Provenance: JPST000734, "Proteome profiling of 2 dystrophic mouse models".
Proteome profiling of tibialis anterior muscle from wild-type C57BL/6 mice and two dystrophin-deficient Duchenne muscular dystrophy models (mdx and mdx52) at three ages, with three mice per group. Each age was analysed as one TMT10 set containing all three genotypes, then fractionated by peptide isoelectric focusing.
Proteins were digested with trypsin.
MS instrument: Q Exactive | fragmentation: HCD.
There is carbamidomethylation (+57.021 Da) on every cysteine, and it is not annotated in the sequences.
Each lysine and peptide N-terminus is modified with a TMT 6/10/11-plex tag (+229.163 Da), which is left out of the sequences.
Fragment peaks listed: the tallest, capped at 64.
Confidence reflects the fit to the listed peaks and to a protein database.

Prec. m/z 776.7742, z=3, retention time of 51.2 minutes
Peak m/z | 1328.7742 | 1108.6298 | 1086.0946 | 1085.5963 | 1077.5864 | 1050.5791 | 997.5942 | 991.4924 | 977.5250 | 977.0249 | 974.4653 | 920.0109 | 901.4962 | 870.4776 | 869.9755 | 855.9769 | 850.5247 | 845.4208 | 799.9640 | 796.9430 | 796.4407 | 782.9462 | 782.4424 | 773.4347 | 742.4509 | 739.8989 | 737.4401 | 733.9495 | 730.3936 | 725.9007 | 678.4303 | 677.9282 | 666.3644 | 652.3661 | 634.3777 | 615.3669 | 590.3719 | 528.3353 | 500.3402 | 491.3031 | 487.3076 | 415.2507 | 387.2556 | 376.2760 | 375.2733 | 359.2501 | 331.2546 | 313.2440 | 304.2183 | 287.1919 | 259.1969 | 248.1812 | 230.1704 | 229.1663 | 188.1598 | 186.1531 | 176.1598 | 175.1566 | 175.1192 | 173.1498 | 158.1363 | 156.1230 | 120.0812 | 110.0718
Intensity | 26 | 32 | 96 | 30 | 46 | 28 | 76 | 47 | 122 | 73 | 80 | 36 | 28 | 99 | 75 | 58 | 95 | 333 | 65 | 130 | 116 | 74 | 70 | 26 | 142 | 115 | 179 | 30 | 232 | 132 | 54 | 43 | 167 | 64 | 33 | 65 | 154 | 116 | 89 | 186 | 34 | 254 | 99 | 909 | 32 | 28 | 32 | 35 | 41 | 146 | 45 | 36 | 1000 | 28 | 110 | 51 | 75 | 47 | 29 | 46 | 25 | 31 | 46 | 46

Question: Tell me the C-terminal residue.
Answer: K = lysine.

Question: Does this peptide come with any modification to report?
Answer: The answer is no.

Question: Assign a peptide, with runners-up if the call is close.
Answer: GQLSDDEKFLFVDK
Reliability: 0.99
Other candidates: -

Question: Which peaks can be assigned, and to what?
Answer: 376.2760 = y1 | 491.3031 = y2 | 590.3719 = y3 | 737.4401 = y4 | 850.5247 = y5 | 997.5942 = y6 | 677.9282 = y7²⁺ | 742.4509 = y8²⁺ | 799.9640 = y9²⁺ | 287.1919 = b1 | 415.2507 = b2 | 528.3353 = b3 | 615.3669 = b4 | 730.3936 = b5 | 845.4208 = b6 | 974.4653 = b7 | 666.3644 = b8²⁺ | 739.8989 = b9²⁺ | 796.4407 = b10²⁺ | 869.9755 = b11²⁺ | 977.0249 = b13²⁺ | 359.2501 = y1-NH3 | 259.1969 = a1 | 387.2556 = a2 | 500.3402 = a3 | 487.3076 = internal-EK | 634.3777 = internal-EKF | 120.0812 = imm(F) | 230.1704 = cleaved tag | 678.4303 = y7²⁺ iso1 | 796.9430 = b10²⁺ iso1 | 870.4776 = b11²⁺ iso1 | 977.5250 = b13²⁺ iso1

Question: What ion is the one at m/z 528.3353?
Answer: m/z 528.3353 is due to b3, that is, the first 3 residues (GQL), charge 1+.

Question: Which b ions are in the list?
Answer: b1, b2, b3, b4, b5, b6, b7, b8, b9, b10, b11 and b13.

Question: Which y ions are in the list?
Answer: y1, y2, y3, y4, y5, y6, y7, y8 and y9.